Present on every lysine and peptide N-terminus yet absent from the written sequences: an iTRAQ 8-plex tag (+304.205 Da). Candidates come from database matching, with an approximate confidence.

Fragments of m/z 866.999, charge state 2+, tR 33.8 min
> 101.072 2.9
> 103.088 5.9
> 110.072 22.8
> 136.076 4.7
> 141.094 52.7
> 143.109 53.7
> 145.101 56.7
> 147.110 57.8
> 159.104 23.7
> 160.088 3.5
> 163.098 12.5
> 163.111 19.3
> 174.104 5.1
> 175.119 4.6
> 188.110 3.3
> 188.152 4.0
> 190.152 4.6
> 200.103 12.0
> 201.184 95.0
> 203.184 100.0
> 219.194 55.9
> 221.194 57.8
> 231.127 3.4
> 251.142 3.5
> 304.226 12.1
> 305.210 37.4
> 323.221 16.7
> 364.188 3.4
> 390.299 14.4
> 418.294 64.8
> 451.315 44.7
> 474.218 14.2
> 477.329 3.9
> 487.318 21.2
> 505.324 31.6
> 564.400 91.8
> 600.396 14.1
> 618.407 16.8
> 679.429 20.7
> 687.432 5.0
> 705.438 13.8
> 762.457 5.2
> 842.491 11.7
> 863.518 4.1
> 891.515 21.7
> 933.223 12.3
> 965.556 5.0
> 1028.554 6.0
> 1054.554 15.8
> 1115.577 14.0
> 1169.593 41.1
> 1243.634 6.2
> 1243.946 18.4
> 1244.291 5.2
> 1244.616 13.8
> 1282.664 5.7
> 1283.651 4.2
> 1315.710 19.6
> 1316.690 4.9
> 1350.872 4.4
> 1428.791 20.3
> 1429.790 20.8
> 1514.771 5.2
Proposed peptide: LSISGEYN(+0.98)LK
Confidence in the match: 99%
Modifications: deamidation on N8 | Formula: C64[13C]14H129N17[15N]2O24 | Intensity explained: 39% | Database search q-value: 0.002 | Precursor neutral mass: 1731.983 Da | Order not fixed by the main ion series: none
Peak assignments:
136.08 → imm Y
305.21 → whole tag
390.30 → a1
418.29 → b1
451.32 → y1
477.33 → a2
487.32 → b2-H2O
505.32 → b2
564.40 → y2
600.40 → b3-H2O
618.41 → b3
679.43 → y3
687.43 → b4-H2O
705.44 → b4
762.46 → b5
842.49 → y4
891.52 → b6
1028.55 → y6
1054.55 → b7
1115.58 → y7
1169.59 → b8
1282.66 → b9
1315.71 → y9

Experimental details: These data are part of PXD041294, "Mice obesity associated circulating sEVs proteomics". The study asks how obesity changes the protein cargo of circulating small extracellular vesicles (sEVs) and how this affects breast cancer. Plasma sEVs from C57BL/6 mice fed a high fat diet or a matched control diet (4 female and 4 male each) were profiled by iTRAQ 8-plex quantitative proteomics, with all groups pooled into one labelled mixture. Plasma/serum diluted in PBS, differential centrifugation, ultracentrifugation at 160,000 x g with 0.22 µm filtration to isolate sEVs; trypsin digestion, iTRAQ 8-plex labelling, two-dimensional LC, Q Exactive Orbitrap DDA top 20. The sample: organism: Mus musculus; strain: C57BL/6; material: circulating small extracellular vesicles from blood; extract: ultracentrifugation-purified small extracellular vesicles, tryptic peptides; diet: control diet and high fat diet samples mixed (iTRAQ). Proteolysis was carried out with trypsin. Which instrument? Q Exactive.